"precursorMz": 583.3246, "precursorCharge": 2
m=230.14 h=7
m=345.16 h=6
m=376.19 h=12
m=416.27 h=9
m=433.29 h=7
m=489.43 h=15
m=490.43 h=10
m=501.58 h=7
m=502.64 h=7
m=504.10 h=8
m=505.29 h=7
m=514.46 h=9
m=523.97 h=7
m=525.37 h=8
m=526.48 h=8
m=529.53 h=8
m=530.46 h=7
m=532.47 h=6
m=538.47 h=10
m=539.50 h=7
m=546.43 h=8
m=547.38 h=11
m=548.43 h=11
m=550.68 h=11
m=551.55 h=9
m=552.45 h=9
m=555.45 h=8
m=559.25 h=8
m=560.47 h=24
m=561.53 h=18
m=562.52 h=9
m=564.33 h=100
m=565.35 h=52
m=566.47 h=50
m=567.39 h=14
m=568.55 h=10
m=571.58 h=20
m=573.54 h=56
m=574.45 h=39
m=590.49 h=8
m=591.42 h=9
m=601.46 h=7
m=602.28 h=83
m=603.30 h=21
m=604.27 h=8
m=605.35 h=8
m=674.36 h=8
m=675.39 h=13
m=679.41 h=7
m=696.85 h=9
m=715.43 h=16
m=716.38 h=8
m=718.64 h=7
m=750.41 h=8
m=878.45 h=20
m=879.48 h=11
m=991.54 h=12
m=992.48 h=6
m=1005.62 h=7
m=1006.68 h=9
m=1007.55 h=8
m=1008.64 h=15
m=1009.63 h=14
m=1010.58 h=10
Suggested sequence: [TMT6plex]-GEADLYLR
Match confidence: 0.99
Other possibilities: none close
Modifications: a TMT 6/10/11-plex tag on the N-terminus; Elemental formula: C49[13C]4H85N12[15N]O16; Calculated mass: 1164.6342 Da; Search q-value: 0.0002; From protein: Ammonium transporter protein Amt1-like (Synpcc7942_0965, Q31PM4); Position in protein: 237-244; Residues the ladder does not order: none
Assigned peaks:
416.27 b2
433.29 y3-H2O
547.38 y4-NH3
564.33 y4
602.28 b4
603.30 b4 iso1
679.41 y5
715.43 b5
716.38 b5 iso1
750.41 y6
878.45 b6
879.48 y7
991.54 b7
992.48 b7 iso1

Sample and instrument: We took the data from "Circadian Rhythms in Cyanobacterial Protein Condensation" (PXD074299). The sample material stems from Synechococcus elongatus PCC 7942 = FACHB-805. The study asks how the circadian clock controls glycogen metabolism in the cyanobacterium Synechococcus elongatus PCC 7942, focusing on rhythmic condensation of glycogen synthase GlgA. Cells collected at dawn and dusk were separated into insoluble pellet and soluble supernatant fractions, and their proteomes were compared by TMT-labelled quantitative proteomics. Sample conditions: strain: PCC 7942; time: dawn; extract: soluble supernatant fraction. Proteins were subjected to digestion with trypsin. Tandem mass spectra were obtained on Orbitrap Fusion Lumos by means of CID fragmentation. Fragment tolerance: 0.5 m/z.